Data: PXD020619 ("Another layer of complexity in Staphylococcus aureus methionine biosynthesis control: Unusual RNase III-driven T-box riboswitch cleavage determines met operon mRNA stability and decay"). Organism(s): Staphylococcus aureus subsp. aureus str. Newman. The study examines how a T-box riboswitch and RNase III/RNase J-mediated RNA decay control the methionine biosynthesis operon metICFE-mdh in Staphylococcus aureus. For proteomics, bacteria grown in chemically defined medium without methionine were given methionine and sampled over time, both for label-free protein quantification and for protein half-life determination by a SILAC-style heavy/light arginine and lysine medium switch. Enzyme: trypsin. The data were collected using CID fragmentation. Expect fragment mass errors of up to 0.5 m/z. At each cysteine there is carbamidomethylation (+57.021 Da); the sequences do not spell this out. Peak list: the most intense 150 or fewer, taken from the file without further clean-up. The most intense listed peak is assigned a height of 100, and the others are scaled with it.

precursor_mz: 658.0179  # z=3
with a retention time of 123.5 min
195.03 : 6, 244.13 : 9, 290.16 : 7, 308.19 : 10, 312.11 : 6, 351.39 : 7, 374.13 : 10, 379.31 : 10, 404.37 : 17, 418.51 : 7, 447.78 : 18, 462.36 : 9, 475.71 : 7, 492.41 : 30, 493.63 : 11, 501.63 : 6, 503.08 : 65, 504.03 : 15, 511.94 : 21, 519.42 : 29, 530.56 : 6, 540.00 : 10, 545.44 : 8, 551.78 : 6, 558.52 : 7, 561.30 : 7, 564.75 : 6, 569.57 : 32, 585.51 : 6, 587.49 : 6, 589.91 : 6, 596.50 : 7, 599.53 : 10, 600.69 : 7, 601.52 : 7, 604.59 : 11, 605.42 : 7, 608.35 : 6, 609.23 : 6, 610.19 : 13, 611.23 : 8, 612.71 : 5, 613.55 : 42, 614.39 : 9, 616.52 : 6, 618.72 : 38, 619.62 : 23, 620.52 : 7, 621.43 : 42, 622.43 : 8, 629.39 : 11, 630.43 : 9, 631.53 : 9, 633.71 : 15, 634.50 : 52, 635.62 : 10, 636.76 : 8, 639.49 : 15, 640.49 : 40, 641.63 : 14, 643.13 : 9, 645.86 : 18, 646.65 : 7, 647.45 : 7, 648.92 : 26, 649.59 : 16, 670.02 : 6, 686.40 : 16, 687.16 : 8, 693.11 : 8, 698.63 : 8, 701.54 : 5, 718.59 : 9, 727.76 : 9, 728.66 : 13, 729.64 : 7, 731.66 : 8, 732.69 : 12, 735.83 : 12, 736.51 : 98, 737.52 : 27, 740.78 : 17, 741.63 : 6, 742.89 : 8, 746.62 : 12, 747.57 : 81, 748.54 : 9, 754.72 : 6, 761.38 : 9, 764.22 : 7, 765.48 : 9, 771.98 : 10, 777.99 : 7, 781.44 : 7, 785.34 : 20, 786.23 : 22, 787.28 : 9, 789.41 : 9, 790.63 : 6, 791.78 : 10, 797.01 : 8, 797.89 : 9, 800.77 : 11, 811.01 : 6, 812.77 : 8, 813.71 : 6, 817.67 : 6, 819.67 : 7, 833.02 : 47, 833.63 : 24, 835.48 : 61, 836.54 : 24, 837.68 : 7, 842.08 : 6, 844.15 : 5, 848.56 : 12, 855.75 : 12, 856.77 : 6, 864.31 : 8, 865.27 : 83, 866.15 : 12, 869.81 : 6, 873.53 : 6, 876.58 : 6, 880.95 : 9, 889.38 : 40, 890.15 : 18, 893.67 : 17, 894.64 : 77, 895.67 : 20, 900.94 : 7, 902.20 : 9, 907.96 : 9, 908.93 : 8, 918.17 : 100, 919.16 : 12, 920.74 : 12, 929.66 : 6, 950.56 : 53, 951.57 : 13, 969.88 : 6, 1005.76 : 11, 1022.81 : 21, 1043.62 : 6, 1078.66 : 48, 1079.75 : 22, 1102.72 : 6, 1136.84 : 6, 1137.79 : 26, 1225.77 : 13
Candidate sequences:
* HGIALEDVDQFIDDLK[+8.0142]K[+8.0142] - very high, 99%
Formula: C75[13C]12H138N18[15N]4O29 | Bonds covered: 14 of 16 | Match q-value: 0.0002 | Protein: Pyridoxal phosphate homeostasis protein (NWMN_1098, A0A0H3K8A7) | Taxon: Staphylococcus aureus | Neutral mass: 1971.032 Da
Assigned peaks:
918.17	y16++
736.51	b7+
747.57	y6+
894.64	y7+
835.48	b8+
950.56	b9+
634.50	y5+
1078.66	b10+
833.02	y14++
613.55	b11++
621.43	b6+
889.38	y15++
618.72	y10++
569.57	y9++
492.41	b5+
519.42	y4+
737.52	b7+ M+1
1137.79	y9+
836.54	b8+ M+1
1079.75	b10+ M+1
511.94	y8++
895.67	y7+ M+1
404.37	y3+
1225.77	b11+
951.57	b9+ M+1
379.31	b4+
540.00	b10++
635.62	y5+ M+1
308.19	b3+
748.54	y6+ M+1
622.43	b6+ M+1
418.51	b8++
876.58	y7-H2O+
670.02	b12++
616.52	y5-H2O+